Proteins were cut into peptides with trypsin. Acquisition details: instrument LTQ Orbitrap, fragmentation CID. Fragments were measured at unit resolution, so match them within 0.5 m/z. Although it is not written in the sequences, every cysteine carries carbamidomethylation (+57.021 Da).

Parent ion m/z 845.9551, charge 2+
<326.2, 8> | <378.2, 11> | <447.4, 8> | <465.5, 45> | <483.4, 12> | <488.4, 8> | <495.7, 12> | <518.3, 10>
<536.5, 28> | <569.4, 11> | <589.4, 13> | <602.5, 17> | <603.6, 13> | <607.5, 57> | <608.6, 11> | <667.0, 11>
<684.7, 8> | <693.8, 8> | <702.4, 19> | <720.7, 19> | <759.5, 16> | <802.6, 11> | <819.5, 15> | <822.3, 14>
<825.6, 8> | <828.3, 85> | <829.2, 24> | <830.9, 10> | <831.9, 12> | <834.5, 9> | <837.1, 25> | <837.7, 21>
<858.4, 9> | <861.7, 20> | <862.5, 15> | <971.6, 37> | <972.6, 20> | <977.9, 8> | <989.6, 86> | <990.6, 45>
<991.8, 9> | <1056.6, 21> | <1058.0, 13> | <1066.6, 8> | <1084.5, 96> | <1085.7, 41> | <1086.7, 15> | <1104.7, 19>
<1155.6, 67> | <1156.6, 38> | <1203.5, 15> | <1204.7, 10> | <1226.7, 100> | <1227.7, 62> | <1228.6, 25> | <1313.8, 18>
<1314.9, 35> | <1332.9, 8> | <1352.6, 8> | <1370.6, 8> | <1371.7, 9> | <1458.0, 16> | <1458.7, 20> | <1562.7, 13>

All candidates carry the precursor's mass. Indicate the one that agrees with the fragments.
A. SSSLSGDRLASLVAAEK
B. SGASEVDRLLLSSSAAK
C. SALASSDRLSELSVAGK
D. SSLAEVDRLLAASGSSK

Candidate D, SSLAEVDRLLAASGSSK.

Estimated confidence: 99%
Peaks accounted for: y(4) = 378.2, y(5)-H2O = 447.4, y(5) = 465.5, b(5) = 488.4, y(10)^2 = 495.7, y(6)-H2O = 518.3, y(6) = 536.5, b(6)-H2O = 569.4, y(7)-H2O = 589.4, y(12)^2 = 602.5, y(7) = 607.5, y(7) isotope = 608.6, y(13)^2 = 667.0, y(14)-H2O^2 = 693.8, b(7) = 702.4, y(16)^2 = 802.6, parent-H2O^2 = 837.1, b(8) = 858.4, b(9) = 971.6, b(9) isotope = 972.6, y(10) = 989.6, y(10) isotope = 990.6, b(10)-H2O = 1066.6, b(10) = 1084.5, b(10) isotope = 1085.7, y(11) = 1104.7, b(11) = 1155.6, b(11) isotope = 1156.6, y(12) = 1203.5, y(12) isotope = 1204.7, b(12) = 1226.7, b(12) isotope = 1227.7, b(13) = 1313.8, y(13) = 1332.9, b(15) = 1458.0